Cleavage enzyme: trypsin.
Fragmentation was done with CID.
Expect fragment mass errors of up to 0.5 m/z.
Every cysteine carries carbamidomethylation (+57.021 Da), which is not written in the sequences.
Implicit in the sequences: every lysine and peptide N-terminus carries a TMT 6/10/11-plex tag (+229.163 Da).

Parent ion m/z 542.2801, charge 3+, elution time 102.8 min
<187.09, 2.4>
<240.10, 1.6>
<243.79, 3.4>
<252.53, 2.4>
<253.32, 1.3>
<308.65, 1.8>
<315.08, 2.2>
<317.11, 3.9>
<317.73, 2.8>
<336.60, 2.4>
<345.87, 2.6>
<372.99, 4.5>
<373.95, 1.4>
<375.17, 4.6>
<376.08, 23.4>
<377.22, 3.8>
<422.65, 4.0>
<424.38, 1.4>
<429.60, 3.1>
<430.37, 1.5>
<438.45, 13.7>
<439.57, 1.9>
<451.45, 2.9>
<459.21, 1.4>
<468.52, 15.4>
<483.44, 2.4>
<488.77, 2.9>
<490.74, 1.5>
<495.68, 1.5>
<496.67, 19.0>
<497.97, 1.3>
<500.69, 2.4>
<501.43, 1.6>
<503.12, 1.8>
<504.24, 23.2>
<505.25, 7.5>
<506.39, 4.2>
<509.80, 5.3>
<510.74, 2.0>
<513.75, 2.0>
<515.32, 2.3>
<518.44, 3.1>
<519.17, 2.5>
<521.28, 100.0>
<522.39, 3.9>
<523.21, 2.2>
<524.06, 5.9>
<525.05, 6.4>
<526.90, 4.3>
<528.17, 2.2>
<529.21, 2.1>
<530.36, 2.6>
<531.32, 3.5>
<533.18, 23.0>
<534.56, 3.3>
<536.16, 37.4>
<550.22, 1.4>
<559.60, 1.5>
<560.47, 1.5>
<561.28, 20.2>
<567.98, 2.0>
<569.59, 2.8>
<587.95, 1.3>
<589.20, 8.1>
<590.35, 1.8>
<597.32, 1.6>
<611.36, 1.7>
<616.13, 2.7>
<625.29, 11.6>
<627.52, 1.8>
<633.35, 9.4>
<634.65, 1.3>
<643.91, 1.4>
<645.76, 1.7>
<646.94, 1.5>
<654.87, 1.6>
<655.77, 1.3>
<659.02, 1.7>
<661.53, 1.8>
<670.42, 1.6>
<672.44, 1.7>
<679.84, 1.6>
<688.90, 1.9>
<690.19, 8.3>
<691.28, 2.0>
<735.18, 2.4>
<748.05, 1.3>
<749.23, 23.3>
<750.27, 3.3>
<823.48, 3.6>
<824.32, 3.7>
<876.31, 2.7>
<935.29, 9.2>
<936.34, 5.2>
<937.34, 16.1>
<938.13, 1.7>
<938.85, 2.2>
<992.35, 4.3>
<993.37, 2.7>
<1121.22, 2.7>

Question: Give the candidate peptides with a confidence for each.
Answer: DMICWGEQK 0.99

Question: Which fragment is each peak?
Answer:
252.53,y2++
375.17,b4++
376.08,y1
377.22,y1 isotope
438.45,y5++
468.52,b5++
496.67,b6++
504.24,y2
505.25,y2 isotope
536.16,p-H2O+++
561.28,b7++ or a3
589.20,b3
590.35,b3 isotope
625.29,b8++
633.35,y3
690.19,y4
691.28,y4 isotope
749.23,b4
750.27,b4 isotope
876.31,y5
935.29,b5
936.34,b5 isotope
992.35,b6
993.37,b6 isotope

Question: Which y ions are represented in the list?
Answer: y1, y2, y3, y4 and y5.

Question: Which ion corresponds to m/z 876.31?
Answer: m/z 876.31 represents y5, namely the last 5 residues (WGEQK), charge 1+.

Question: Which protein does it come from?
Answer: Phosphomevalonate kinase (Pmvk, Q9D1G2, Mus musculus), residues 75 to 83.

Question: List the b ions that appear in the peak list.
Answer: b3, b4, b5, b6 and b8.